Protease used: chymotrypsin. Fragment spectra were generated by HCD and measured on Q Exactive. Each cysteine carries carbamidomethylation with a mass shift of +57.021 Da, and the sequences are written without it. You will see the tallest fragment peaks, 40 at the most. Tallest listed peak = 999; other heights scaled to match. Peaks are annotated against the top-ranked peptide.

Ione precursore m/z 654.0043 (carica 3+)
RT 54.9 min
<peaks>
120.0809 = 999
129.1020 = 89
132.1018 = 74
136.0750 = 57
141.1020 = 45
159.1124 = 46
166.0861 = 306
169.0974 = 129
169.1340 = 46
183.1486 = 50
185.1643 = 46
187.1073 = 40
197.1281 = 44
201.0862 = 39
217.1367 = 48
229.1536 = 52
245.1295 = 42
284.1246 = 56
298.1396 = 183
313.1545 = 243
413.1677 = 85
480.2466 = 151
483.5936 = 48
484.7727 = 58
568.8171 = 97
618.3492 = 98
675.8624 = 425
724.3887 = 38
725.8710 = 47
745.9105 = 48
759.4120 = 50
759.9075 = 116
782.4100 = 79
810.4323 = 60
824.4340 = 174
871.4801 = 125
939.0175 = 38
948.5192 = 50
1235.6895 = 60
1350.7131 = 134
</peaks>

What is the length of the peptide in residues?
It contains 17 residues.

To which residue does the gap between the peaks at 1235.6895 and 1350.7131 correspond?
The gap equals 115.0236 and corresponds to aspartate (D), which has a residue mass of 115.0269.

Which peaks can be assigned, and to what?
  166.0861 y1
  313.1545 y2
  871.4801 b7
  484.7727 b8++
  568.8171 b10++
  1235.6895 b11
  618.3492 b11++
  1350.7131 b12
  675.8624 b12++
  724.3887 b13++
  759.9075 b14++
  824.4340 b15++
  141.1020 internal PA-CO
  169.0974 internal PA
  201.0862 internal AE
  284.1246 internal DPA
  298.1396 internal PAE
  413.1677 internal DPAE
  480.2466 internal PPAVD
  120.0809 imm. F

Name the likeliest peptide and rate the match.
KIERVNMPPAVDPAEFF
Chance of being right: 0.99

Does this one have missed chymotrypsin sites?
1, located after F16.

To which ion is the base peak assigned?
Identity of m/z 120.0809: imm. F - the immonium ion of phenylalanine.